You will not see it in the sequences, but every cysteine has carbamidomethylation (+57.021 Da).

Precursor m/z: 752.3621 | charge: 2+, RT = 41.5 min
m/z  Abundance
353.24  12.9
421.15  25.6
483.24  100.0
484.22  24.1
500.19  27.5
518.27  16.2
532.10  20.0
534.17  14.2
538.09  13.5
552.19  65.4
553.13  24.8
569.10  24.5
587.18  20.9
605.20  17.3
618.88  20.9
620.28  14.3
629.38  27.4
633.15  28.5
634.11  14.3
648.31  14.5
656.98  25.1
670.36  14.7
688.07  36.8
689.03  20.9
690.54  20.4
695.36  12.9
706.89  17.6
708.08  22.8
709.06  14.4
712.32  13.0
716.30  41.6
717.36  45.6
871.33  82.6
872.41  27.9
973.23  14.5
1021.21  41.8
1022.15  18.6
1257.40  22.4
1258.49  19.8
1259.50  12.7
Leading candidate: VM[Oxidation]LGDTPYQPNPR, probability 90%
Error: -6.1 ppm
Bond coverage: 4 of 12
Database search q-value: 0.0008
Species: Pseudomonas putida
Precursor neutral mass: 1502.710 Da
Labelled peaks:
y4+: 483.24
y4+ isotope: 484.22
b5+: 532.10
a6+: 605.20
y11++: 629.38
b6+: 633.15
b6+ isotope: 634.11
b7-H2O+: 712.32
y7+: 871.33
y7+ isotope: 872.41
b9+: 1021.21
b9+ isotope: 1022.15
y11+: 1257.40
y11+ isotope: 1258.49

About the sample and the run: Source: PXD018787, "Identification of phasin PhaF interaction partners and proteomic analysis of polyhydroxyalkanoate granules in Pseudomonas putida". Sample from Pseudomonas putida KT2440. The protease here was trypsin. Data were collected with CID fragmentation on LTQ Orbitrap Velos. Low-resolution MS/MS; allow 0.5 m/z on fragment masses.